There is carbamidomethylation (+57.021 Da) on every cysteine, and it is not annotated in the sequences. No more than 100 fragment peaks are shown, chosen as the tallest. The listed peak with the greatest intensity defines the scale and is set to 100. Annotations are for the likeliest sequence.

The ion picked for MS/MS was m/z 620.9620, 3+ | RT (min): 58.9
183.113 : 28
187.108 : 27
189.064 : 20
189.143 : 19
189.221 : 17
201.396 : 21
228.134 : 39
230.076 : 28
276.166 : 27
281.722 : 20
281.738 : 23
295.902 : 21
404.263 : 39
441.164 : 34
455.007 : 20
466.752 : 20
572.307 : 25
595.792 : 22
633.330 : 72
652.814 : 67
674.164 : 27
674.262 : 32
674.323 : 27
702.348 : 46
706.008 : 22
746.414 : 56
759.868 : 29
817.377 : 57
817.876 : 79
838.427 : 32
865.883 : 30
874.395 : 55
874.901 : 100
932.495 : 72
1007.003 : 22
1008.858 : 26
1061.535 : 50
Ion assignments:
276.166,y2 +TR
404.263,y3 +K
633.330,y5 +ND
746.414,y6 +I
932.495,y7 +W
466.752,y7++
1061.535,y8 +E
595.792,y9++ +E
652.814,y10++ +N
702.348,y11++ +V
759.868,y12++ +D
817.377,y13++ +D
874.395,y14++ +N
228.134,b2 +LN
865.883,y14-NH3++
441.164,b4-NH3
230.076,internal ND
817.876,y13++ isotope
874.901,y14++ isotope
Likeliest peptide: LNDDVNEEWINDKTR
Est. probability: 99%
Mods: none
Calculated monoisotopic mass: 1859.8650 Da
Precursor error: -0.4 ppm
Bond coverage: 12 of 14
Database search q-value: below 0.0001
Precursor neutral mass: 1859.864 Da

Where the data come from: Organism of origin: Thermochaetoides thermophila. The sample: material: purified mitochondrial complex I. enzyme=trypsin. The peptide ions were fragmented by HCD; the mass spectrometer was Orbitrap Fusion Lumos.